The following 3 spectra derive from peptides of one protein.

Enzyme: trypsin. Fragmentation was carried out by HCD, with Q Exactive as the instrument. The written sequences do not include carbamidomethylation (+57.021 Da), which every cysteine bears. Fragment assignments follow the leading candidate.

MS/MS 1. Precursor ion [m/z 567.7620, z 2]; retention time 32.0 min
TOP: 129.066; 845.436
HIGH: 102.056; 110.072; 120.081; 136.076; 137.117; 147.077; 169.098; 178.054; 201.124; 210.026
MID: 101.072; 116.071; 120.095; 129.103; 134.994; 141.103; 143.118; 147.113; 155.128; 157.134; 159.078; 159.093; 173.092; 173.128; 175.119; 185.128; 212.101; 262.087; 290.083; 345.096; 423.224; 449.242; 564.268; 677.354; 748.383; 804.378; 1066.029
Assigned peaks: {"y7+": 845.436, "a1+": 102.056, "immonium Y": 136.076, "y6+": 748.383, "y3+": 449.242, "y5+": 677.354, "y1+": 185.128, "y7++": 423.224, "b2+": 290.083, "y4+": 564.268, "a2+": 262.087}
Shortlist:
* ECPAIDYTR[+10.0083] [0.99]

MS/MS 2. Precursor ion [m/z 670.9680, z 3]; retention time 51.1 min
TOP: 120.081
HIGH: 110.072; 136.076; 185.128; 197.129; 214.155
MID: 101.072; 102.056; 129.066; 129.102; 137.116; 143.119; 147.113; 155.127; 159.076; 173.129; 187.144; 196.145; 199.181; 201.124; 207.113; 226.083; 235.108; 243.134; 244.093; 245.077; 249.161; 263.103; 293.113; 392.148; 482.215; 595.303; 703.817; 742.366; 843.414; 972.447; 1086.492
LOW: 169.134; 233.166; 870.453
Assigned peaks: {"immonium F": 120.081, "immonium Y": 136.076, "a2+": 214.155, "y1+": 185.128, "immonium H": 110.072, "immonium E": 102.056, "y6+": 843.414, "FD-CO internal": 235.108, "y5+": 742.366, "FD internal": 263.103, "y3+": 482.215, "y4+": 595.303, "a1+": 101.072, "y7+": 972.447, "y8+": 1086.492, "EN internal": 244.093, "DE internal": 245.077, "EY internal": 293.113, "EN-H2O internal": 226.083}
Shortlist:
* QIFDEYENETFLCHR[+10.0083] [0.99]

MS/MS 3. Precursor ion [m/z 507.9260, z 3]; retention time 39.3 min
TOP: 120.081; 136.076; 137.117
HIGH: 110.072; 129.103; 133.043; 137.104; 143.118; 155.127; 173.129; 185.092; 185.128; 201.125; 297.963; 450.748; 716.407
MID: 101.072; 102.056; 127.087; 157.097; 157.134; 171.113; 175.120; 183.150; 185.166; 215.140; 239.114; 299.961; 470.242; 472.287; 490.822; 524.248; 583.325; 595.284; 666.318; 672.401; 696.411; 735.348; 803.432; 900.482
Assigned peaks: {"y1-H2O+": 137.117, "immonium H": 110.072, "y1+": 155.127, "immonium C(cam)": 133.043, "y5+": 583.325, "b6+": 595.284, "y4+": 470.242, "y6+": 696.411, "b5+": 524.248, "b7+": 666.318, "b2+": 239.114}
Shortlist:
* HTLDGAACLLNSNK[+8.0142] [0.99]

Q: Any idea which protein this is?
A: MOB-like protein phocein (MOB4, Q9Y3A3, Homo sapiens).

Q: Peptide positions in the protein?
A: ECPAIDYTR (118-126), HTLDGAACLLNSNK (127-140), QIFDEYENETFLCHR (176-190).

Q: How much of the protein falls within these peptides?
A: Coverage: 38 of 225 residues, 17%.